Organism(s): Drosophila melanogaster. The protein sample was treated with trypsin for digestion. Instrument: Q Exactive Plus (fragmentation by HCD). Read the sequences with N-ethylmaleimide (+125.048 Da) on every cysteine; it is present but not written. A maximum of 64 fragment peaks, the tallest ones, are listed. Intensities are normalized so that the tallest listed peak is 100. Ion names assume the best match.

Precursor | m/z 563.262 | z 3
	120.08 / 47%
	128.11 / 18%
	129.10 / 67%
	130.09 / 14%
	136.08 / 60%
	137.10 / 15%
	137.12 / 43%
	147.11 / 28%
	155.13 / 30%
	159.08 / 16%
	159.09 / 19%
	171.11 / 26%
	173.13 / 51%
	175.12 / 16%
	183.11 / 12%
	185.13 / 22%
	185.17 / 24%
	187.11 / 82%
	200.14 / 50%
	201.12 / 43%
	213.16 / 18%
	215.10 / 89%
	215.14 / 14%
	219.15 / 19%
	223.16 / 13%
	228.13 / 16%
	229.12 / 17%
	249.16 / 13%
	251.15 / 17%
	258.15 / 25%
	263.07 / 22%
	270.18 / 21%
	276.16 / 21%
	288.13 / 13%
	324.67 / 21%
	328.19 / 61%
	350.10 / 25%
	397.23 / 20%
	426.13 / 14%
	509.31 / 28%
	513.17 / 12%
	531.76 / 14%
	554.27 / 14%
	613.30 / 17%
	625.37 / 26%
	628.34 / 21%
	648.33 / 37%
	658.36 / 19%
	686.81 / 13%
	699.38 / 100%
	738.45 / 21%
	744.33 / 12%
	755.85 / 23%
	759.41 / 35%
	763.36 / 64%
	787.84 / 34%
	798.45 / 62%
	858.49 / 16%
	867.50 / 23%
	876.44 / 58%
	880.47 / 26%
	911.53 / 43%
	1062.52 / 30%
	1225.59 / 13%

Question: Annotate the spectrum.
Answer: 136.08 (immonium Y) | 137.12 (y1-H2O) | 155.13 (y1) | 159.09 (immonium W) | 173.13 (a2) | 183.11 (b2-H2O) | 201.12 (b2) | 324.67 (y7++) | 350.10 (internal SDM(ox)) | 397.23 (y4) | 426.13 (internal DM(ox)Y) | 513.17 (internal SDM(ox)Y) | 531.76 (y10++) | 613.30 (y11++) | 648.33 (y7) | 686.81 (y12++) | 744.33 (y13++) | 755.85 (y14-CH4SO++) | 763.36 (y8) | 787.84 (y14++) | 876.44 (y9) | 1062.52 (y10) | 1225.59 (y11)

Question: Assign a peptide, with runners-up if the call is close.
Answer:
#1 ISDM(ox)YWLDGGHGGQK(+8) (near certain, 99%)

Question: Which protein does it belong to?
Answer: Uncharacterized protein, isoform D (CG14308, Q9VE69), residues 384 to 398 (other genes whose proteins hold it: 1).

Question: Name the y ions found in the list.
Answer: y1, y4, y7, y8, y9, y10, y11, y12, y13 and y14.

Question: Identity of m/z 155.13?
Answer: What appears at m/z 155.13 is y1, namely the last residue (K), charge 1+.

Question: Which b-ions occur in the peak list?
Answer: b2.